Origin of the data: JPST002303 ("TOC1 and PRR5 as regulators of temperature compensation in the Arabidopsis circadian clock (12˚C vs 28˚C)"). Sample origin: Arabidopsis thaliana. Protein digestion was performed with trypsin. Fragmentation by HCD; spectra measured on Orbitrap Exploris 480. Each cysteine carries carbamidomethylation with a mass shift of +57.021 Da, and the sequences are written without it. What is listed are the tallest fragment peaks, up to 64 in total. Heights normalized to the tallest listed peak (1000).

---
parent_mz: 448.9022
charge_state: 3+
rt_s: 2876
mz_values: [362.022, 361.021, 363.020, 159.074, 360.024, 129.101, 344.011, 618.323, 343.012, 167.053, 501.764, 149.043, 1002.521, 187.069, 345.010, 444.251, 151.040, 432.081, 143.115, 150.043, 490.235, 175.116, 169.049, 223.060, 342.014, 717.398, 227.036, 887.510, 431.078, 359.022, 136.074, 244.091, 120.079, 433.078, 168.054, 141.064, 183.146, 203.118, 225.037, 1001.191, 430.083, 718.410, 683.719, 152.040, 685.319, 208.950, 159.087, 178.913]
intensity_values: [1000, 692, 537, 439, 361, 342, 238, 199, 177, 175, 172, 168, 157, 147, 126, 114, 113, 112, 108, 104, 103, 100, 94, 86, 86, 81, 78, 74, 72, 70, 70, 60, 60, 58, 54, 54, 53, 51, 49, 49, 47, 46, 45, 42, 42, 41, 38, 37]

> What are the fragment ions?
| m/z | ion |
|---|---|
| 175.12 | y(1) |
| 490.24 | y(3) |
| 618.32 | y(4) |
| 717.40 | y(5) |
| 444.25 | y(7)^2 |
| 1002.52 | y(8) |
| 501.76 | y(8)^2 |
| 187.07 | b(2) |
| 244.09 | b(3) |
| 159.07 | a(2) |
| 159.09 | W immonium |

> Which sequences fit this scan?
DAGVDGLVKWER (0.99)

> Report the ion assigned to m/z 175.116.
At m/z 175.116: y(1), corresponding to the last residue (R), charge 1+.

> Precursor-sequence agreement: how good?
Against the calculated m/z of 448.9017, the error is +1.0 ppm.

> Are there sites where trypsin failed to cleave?
1 missed: after K9.

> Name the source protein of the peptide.
Two-component response regulator-like APRR5 (APRR5, Q6LA42), residues 32 to 43; the same sequence is also encoded elsewhere (other genes: 3).